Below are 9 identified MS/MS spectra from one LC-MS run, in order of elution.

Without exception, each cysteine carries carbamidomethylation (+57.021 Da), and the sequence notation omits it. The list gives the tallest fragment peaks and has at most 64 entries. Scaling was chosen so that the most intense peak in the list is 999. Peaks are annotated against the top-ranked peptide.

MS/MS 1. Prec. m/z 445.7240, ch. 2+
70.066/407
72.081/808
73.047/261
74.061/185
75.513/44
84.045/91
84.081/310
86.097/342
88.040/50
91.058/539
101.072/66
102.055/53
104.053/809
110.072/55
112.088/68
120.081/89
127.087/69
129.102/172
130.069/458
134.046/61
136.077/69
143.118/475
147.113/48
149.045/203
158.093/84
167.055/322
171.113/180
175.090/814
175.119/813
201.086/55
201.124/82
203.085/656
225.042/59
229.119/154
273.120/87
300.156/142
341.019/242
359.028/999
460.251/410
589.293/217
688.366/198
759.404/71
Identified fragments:
imm(V): 72.081
imm(E-18): 84.045
imm(D): 88.040
imm(E): 102.055
imm(M): 104.053
imm(R-17): 112.088
AV-28 internal: 143.118
y(1)-17: 158.093
AV internal: 171.113
a(2): 175.090
y(1): 175.119
EA internal: 201.086
VE-28 internal: 201.124
b(2): 203.085
VE internal: 229.119
y(2)-17: 273.120
AVE internal: 300.156
y(4): 460.251
y(5): 589.293
y(6): 688.366
y(7): 759.404
Top hit: MAVEAVDR 99%
Modifications: none | Chemical formula: C36H63N11O13S | Matched intensity: 56% | Bonds covered: 5 of 7

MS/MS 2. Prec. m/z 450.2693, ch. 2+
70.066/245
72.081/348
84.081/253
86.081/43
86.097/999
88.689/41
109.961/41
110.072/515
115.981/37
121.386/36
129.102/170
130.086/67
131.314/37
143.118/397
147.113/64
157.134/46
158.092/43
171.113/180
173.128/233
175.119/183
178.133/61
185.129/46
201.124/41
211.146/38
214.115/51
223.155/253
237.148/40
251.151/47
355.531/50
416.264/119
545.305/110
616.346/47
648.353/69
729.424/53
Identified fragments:
imm(V): 72.081
imm(L/I): 86.097
a(2): 143.118
LA-28 internal: 157.134
y(1)-17: 158.092
b(2): 171.113
y(1): 175.119
LA internal: 185.129
y(4): 416.264
y(5): 545.305
y(6): 616.346
y(7): 729.424
Top hit: AVLAEAVAR 95% or AVIAEAVAR 5%
I/L variants: identical fragment masses.
Modifications: none | Chemical formula: C39H70N12O12 | Matched intensity: 51% | Bonds covered: 5 of 8

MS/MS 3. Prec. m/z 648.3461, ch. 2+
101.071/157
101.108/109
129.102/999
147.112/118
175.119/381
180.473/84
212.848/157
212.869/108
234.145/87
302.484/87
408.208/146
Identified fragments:
a(1): 101.108
y(1)-18: 129.102
y(1): 147.112
y(2): 234.145
y(4): 408.208
Top hit: KELFAEGISSSK 90%
Modifications: none | Chemical formula: C57H94N14O20 | Matched intensity: 60% | Bonds covered: 3 of 11

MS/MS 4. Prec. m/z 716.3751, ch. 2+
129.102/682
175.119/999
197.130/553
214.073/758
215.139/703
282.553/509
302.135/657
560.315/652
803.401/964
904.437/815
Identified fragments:
y(1): 175.119
b(2)-18: 197.130
b(2): 215.139
TEA internal: 302.135
y(6): 560.315
y(9): 803.401
Top hit: LTEALTGADAGAVSR 90%
Modifications: none | Chemical formula: C59H102N18O23 | Matched intensity: 62% | Bonds covered: 4 of 14

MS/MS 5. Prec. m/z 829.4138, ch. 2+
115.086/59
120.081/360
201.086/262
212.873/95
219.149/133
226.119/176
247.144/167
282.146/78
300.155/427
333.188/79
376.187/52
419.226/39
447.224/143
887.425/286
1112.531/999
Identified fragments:
imm(F): 120.081
b(2): 201.086
VF-28 internal: 219.149
PQ internal: 226.119
VF internal: 247.144
b(3)-18: 282.146
b(3): 300.155
y(3): 333.188
a(4): 419.226
b(4): 447.224
y(9): 887.425
y(11): 1112.531
Top hit: EAVFVPQPGPTSDSAR 90%
Modifications: none | Chemical formula: C72H112N20O25 | Matched intensity: 94% | Bonds covered: 6 of 15

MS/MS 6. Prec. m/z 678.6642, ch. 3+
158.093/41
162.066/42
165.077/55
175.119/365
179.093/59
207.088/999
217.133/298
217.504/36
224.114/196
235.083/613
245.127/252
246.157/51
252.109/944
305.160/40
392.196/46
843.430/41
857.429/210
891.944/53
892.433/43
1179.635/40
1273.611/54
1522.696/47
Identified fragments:
y(1)-17: 158.093
y(1): 175.119
PF-28 internal: 217.133
a(2): 224.114
b(2)-17: 235.083
PF internal: 245.127
b(2): 252.109
y(2)-17: 305.160
PFF internal: 392.196
y(6): 857.429
y(13)(2+): 891.944
y(9)-17: 1273.611
Top hit: HNPFFTNYRPQFYFR 90%
Modifications: none | Chemical formula: C99H128N26O22 | Matched intensity: 69% | Bonds covered: 3 of 14

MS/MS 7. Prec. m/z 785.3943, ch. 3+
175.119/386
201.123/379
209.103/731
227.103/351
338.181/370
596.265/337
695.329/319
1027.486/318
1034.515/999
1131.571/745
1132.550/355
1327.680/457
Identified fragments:
y(1): 175.119
IS internal: 201.123
AH internal: 209.103
PE internal: 227.103
y(2): 338.181
y(4): 596.265
y(5): 695.329
b(10): 1027.486
y(8): 1034.515
y(9): 1131.571
y(11): 1327.680
Top hit: VDISDFAAHAPVPPEIVEEYR 90%
Modifications: none | Chemical formula: C107H160N26O34 | Matched intensity: 94% | Bonds covered: 7 of 20

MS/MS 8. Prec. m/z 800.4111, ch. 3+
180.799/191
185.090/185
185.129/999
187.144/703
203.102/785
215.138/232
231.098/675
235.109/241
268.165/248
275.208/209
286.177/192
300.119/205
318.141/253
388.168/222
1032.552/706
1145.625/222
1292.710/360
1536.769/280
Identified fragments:
b(2): 185.129
TL-28 internal: 187.144
TE-28 internal: 203.102
TL internal: 215.138
TE internal: 231.098
SF internal: 235.109
b(3)-18: 268.165
y(2): 275.208
b(3): 286.177
QMQ internal: 388.168
y(8): 1032.552
y(9): 1145.625
y(10): 1292.710
y(12): 1536.769
Top hit: LATESFTLEDFLEQMQQLKK 90%
Modifications: none | Chemical formula: C107H171N25O35S | Matched intensity: 88% | Bonds covered: 7 of 19

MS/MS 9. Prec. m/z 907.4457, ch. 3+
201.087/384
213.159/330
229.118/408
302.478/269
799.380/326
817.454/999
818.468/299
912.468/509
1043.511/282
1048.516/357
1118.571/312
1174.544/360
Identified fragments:
EA internal: 201.087
b(2): 213.159
LD internal: 229.118
b(8): 799.380
y(7): 817.454
b(9): 912.468
b(10): 1043.511
y(10): 1118.571
b(11): 1174.544
Top hit: VLDDGEVAIMMVEAEATEGSWNLIK 90%
Modifications: none | Chemical formula: C118H190N28O41S2 | Matched intensity: 81% | Bonds covered: 7 of 24

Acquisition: The sample comes from Microbacterium sp. LEw-1055. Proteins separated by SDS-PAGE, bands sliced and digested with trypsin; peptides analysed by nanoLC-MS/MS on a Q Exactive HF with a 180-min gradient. The sample: strain: Viu22. Proteins were proteolysed with trypsin. Spectra from Q Exactive HF.